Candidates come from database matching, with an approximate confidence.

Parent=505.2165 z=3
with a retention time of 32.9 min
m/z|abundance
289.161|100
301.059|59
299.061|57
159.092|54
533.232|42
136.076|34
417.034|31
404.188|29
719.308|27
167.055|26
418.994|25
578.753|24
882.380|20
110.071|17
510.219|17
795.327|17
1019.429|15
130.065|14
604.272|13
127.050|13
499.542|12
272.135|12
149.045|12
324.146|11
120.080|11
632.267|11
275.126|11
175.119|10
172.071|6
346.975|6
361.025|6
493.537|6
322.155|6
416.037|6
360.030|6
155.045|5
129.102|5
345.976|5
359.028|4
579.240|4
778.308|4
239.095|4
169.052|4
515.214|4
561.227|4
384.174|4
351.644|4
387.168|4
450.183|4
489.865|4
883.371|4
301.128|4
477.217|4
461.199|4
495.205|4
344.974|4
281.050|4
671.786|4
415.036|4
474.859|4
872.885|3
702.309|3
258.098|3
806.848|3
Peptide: GNWHHYWEN[Deamidated]NR, confident, 99%
Modifications: deamidation on N9
Formula: C68H84N22O19
Theoretical neutral mass: 1512.6283 Da
Share of listed intensity explained: 58%
Bonds covered: 9 of 10
Protein match: CMP-N-acetylneuraminate-beta-galactosamide-alpha-2,3-sialyltransferase 2 (ST3GAL2, Q16842)
Protein's organism: Homo sapiens
Neutral mass: 1512.628 Da
Stretches of unproven order: G1-N2
Assignments: 110.071 [Imm-H], 136.076 [Imm-Y], 155.045 [b2-NH3], 159.092 [Imm-W], 172.071 [b2], 175.119 [y1], 272.135 [y2-NH3], 275.126 [int(HH)], 289.161 [y2], 301.128 [int(NW)], 324.146 [int(WH)], 351.644 [y5-NH3++], 404.188 [y3], 495.205 [b4], 499.542 [p-NH3+++], 510.219 [y7++], 515.214 [y4-H2O], 533.232 [y4], 578.753 [y8++], 604.272 [a5], 632.267 [b5], 671.786 [y9++], 719.308 [y5], 778.308 [b6-NH3], 795.327 [b6], 882.380 [y6], 1019.429 [y7]

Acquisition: Biological source: Homo sapiens. The protease here was trypsin. Fragmentation type: HCD.